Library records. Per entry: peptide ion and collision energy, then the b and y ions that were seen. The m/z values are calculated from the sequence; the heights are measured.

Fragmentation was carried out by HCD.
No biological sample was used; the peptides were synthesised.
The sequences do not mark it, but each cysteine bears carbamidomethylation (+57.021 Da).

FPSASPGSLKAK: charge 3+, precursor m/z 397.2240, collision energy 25
147.113 75 "y1+"
173.626 4 "y3++"
218.150 107 "y2+"
230.168 40 "y4++"
245.128 236 "b2+"
273.684 92 "y5++"
302.195 8 "y6++"
332.160 32 "b3+"
346.245 170 "y3+"
350.721 873 "y7++"
394.237 533 "y8++"
403.198 49 "b4+"
429.756 120 "y9++"
459.329 153 "y4+"
473.272 604 "y10++"
490.230 210 "b5+"
521.798 1000 "y11++"
546.361 219 "y5+"
603.382 332 "y6+"
644.304 44 "b7+"
700.435 574 "y7+"
731.336 16 "b8+"
787.467 174 "y8+"
844.420 5 "b9+"
858.504 94 "y9+"
945.536 104 "y10+"

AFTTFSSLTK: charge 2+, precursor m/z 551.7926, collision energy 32
147.113 91 "y1+"
219.113 393 "b2+"
248.160 170 "y2+"
320.160 98 "b3+"
341.692 24 "y6++"
361.245 84 "y3+"
392.216 20 "y7++"
421.208 6 "b4+"
448.277 123 "y4+"
535.309 316 "y5+"
682.377 608 "y6+"
783.425 560 "y7+"
884.472 1000 "y8+"
1031.541 25 "y9+"

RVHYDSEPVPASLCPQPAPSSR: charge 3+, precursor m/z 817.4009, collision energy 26
175.119 12 "y1+"
307.666 19 "y6++"
393.236 19 "b3+"
420.222 208 "y8++"
444.204 74 "b7++"
446.236 120 "y4+"
492.730 493 "b8++"
500.237 127 "y9++"
517.273 22 "y5+"
542.265 194 "b9++"
556.299 21 "b4+"
590.791 60 "b10++"
614.326 456 "y6+"
626.309 131 "b11++"
669.826 103 "b12++"
671.326 65 "b5+"
684.340 625 "y13++"
726.367 54 "b13++"
742.384 34 "y7+"
782.401 72 "y15++"
806.383 212 "b14++"
839.437 1000 "y8+"
887.401 217 "b7+"
918.939 50 "b16++"
999.468 319 "y9+"
1002.983 34 "b18++"
1083.522 782 "b9+"
1112.552 59 "y10+"
1199.584 85 "y11+"
1251.612 52 "b11+"
1270.621 37 "y12+"
1367.674 254 "y13+"
1451.728 64 "b13+"
1611.758 65 "b14+"